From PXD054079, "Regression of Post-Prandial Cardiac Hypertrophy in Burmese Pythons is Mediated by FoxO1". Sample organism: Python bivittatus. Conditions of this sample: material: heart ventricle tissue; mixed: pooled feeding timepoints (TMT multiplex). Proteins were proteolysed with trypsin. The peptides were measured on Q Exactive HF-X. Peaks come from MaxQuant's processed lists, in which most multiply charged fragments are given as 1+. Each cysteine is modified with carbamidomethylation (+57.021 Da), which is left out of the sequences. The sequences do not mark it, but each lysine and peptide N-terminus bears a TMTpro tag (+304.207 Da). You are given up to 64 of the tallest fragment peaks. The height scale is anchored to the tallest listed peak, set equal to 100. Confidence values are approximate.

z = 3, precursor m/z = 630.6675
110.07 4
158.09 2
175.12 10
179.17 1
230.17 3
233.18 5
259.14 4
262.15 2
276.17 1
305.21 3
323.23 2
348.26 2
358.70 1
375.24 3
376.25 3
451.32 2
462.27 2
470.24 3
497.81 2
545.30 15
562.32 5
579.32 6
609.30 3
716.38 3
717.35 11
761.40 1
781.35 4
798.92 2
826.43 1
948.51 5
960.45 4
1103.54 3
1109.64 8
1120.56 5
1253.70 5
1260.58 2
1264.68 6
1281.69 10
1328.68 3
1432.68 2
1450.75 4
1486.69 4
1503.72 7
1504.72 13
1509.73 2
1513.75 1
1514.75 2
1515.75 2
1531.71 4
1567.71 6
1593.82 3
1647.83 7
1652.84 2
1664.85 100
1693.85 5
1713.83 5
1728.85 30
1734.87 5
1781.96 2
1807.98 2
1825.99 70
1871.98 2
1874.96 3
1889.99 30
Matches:
1) AADKDGDM[+15.9949]SVTR 0.99
Formula: C65[13C]14H134N18[15N]4O28S
Precursor mass error: -0.2 ppm
Matched intensity: 30%
Bond coverage: 9 of 11
From protein: Reticulocalbin-3 isoform X1 (RCN3, A0A9F5IGG1)
Residues: 168-179
Taxon: Python bivittatus
Order taken from the database: A2-D3, G6-D7
Assigned peaks:
110.07 4 ?
158.09 2 y1-NH3
175.12 10 y1
179.17 1 ?
230.17 3 ?
233.18 5 ?
259.14 4 y2-NH3
262.15 2 ?
276.17 1 y2
305.21 3 tag ion
323.23 2 ?
348.26 2 a1
358.70 1 ?
375.24 3 y3
376.25 3 b1
451.32 2 ?
462.27 2 y4
470.24 3 ?
497.81 2 b4^2
545.30 15 y5-CH4SO
562.32 5 b3
579.32 6 ?
609.30 3 y5
716.38 3 ?
717.35 11 y7-CH4SO
761.40 1 ?
781.35 4 y7
798.92 2 b10-H2O^2
826.43 1 ?
948.51 5 ?
960.45 4 ?
1103.54 3 ?
1109.64 8 b5
1120.56 5 ?
1253.70 5 a7
1260.58 2 ?
1264.68 6 y9-CH4SO
1281.69 10 b7
1328.68 3 y9
1432.68 2 ?
1450.75 4 y11-CH4SO
1486.69 4 ?
1503.72 7 ?
1504.72 13 ?
1509.73 2 ?
1513.75 1 ?
1514.75 2 y11
1515.75 2 b9
1531.71 4 ?
1567.71 6 ?
1593.82 3 ?
1647.83 7 ?
1652.84 2 ?
1664.85 100 ?
1693.85 5 ?
1713.83 5 ?
1728.85 30 ?
1734.87 5 ?
1781.96 2 ?
1807.98 2 ?
1825.99 70 ?
1871.98 2 ?
1874.96 3 ?
1889.99 30 precursor